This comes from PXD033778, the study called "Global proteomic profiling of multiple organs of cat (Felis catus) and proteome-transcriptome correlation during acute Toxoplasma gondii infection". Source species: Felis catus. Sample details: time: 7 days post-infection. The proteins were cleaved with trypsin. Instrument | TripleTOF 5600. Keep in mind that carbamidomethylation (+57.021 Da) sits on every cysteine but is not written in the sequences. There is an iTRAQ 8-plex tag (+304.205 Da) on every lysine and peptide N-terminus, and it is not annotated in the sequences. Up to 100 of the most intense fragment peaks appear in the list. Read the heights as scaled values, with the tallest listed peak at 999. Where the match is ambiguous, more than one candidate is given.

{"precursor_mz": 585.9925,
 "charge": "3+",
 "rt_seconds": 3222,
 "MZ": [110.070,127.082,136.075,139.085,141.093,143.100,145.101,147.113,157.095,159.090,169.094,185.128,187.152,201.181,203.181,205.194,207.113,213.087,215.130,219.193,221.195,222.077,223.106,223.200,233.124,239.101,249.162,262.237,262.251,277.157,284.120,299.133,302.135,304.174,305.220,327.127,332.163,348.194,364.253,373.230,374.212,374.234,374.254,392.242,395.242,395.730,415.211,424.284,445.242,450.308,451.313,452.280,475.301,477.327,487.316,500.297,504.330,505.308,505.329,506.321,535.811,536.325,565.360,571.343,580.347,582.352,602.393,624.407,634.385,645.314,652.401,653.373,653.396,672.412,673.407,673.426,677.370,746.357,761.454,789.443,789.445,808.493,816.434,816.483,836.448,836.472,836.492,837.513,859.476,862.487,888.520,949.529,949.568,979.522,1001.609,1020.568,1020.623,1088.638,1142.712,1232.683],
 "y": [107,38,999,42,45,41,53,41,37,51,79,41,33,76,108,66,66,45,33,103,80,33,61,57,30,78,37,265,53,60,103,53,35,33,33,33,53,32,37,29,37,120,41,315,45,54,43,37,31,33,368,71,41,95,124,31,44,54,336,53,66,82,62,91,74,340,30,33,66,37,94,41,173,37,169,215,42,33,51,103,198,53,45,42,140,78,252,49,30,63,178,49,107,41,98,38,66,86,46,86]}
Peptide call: FLSHVISALASSYG 99%
PTMs: only the fixed ones
Chemical formula: C74[13C]7H126N19[15N]O23
Mass error: +2.7 ppm
Matched intensity: 27%
Cleavages seen: 10 of 13
Protein: Hemoglobin subunit alpha (HBQ1, A0ABI7WJE1)
Residues: 159-172
Species: Felis catus
Precursor neutral mass: 1754.956 Da
Stretches of unproven order: L9-A10, Y13-G14
Annotation: 136.075 -> imm(Y), 789.445 -> b4, 888.520 -> b5, 110.070 -> imm(H), 1001.609 -> b6, 652.401 -> b3, 571.343 -> b8-18^2, 1088.638 -> b7, 239.101 -> y2, 580.347 -> b8^2, 452.280 -> b1, 535.811 -> b7-18^2, 634.385 -> b3-18, 565.360 -> b2, 761.454 -> a4, 424.284 -> a1, 672.412 -> b10^2, 624.407 -> a3